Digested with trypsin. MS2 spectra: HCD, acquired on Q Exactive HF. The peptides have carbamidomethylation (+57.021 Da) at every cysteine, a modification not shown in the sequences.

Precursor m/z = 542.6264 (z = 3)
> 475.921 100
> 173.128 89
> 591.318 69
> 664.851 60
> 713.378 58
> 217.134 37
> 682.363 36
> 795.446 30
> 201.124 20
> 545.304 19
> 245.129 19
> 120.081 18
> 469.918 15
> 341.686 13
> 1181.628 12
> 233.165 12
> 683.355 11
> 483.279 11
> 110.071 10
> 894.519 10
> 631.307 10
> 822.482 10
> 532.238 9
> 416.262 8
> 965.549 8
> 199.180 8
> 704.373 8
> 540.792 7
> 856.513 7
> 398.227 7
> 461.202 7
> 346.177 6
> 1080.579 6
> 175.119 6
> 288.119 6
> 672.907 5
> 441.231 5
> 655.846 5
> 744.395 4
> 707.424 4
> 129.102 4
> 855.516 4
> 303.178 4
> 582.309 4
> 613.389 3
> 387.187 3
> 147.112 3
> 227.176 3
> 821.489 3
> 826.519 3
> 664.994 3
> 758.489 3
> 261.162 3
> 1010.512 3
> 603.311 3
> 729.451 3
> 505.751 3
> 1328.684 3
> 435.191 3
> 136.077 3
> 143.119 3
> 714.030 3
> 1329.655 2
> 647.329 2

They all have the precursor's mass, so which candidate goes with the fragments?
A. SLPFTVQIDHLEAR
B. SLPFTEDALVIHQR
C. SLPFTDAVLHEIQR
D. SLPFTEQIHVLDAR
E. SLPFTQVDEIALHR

SLPFTDAVLHEIQR, choice C.

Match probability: 99%
Identified fragments: 110.071 [imm H], 120.081 [imm F], 173.128 [a_2], 175.119 [y_1], 201.124 [b_2], 217.134 [int PF-CO], 245.129 [int PF], 288.119 [int TDA], 303.178 [y_2], 341.686 [y_5 2+], 346.177 [int PFT], 387.187 [int TDAV], 398.227 [y_6 2+], 416.262 [y_3], 435.191 [int FTDA], 461.202 [int PFTD], 475.921 [y_12 3+], 483.279 [y_8 2+], 532.238 [int PFTDA], 540.792 [y_9 2+], 545.304 [y_4], 582.309 [y_10-H2O 2+], 591.318 [y_10 2+], 631.307 [int PFTDAV], 655.846 [y_11-H2O 2+], 664.851 [y_11 2+], 682.363 [y_5], 704.373 [y_12-H2O 2+], 713.378 [y_12 2+], 795.446 [y_6], 894.519 [y_7], 965.549 [y_8], 1080.579 [y_9], 1181.628 [y_10], 1328.684 [y_11]